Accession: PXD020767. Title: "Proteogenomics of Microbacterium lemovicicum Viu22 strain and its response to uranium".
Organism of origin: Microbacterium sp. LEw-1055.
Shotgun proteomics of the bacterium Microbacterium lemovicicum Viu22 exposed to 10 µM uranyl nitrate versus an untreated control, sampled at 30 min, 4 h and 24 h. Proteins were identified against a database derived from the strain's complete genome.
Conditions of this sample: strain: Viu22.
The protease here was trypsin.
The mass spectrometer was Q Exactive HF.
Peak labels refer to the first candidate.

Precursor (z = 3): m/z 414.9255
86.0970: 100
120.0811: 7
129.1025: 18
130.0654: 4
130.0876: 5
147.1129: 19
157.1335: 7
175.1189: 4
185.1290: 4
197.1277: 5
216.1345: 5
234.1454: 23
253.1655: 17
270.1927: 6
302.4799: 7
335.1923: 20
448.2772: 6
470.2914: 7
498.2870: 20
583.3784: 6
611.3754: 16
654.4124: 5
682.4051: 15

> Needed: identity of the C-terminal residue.
Lysine (K).

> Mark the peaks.
147.1129 → y1+ +K
234.1454 → y2+ +S
335.1923 → y3+ +T
448.2772 → y4+ +L
270.1927 → b2+ +LR
498.2870 → b4+ +PM
611.3754 → b5+ +L
682.4051 → b6+ +A
129.1025 → y1-H2O+
130.0876 → y1-NH3+
216.1345 → y2-H2O+
253.1655 → b2-NH3+
175.1189 → b3-H2O++
470.2914 → a4+
583.3784 → a5+
654.4124 → a6+
157.1335 → internal-LA-CO
185.1290 → internal-LA
86.0970 → imm. L/I

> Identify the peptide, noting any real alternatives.
LRPMLALLTSK
Estimated confidence: 0.99

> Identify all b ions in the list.
b2, b4, b5 and b6.